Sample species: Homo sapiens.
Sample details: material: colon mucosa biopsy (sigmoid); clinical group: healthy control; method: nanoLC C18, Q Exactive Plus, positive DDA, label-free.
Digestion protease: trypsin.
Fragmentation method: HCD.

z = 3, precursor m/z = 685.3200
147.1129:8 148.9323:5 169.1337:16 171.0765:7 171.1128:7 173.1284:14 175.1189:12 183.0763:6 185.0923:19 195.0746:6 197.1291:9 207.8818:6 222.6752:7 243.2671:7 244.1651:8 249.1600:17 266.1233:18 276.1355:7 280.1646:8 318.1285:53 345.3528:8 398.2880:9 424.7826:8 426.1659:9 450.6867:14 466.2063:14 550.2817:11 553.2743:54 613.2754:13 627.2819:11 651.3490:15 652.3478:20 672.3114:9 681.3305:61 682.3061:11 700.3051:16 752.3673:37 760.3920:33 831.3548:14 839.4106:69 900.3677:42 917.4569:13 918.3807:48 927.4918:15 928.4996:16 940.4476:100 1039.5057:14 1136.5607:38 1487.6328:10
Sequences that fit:
* HQAEFSMSPVTSAQGGTYR, probability 99%
Modifications: none
Molecular formula: C87H132N26O30S
Error: +2.8 ppm
Share of listed intensity explained: 65%
Bond coverage: 13 of 18
Order not shown by the fragments: H1-Q2, A3-E4, G15-Y18
Peak identities: internal PV-CO (169.1337); y_1 (175.1189); internal SP (185.0923); internal PV (197.1291); b_2 (266.1233); b_8-H2O++ (450.6867); b_4 (466.2063); y_5 (553.2743); b_5 (613.2754); a_6 (672.3114); y_6 (681.3305); b_6-H2O (682.3061); b_6 (700.3051); y_7 (752.3673); b_7 (831.3548); y_8 (839.4106); b_8-H2O (900.3677); b_8 (918.3807); y_9 (940.4476); y_10 (1039.5057); y_11 (1136.5607)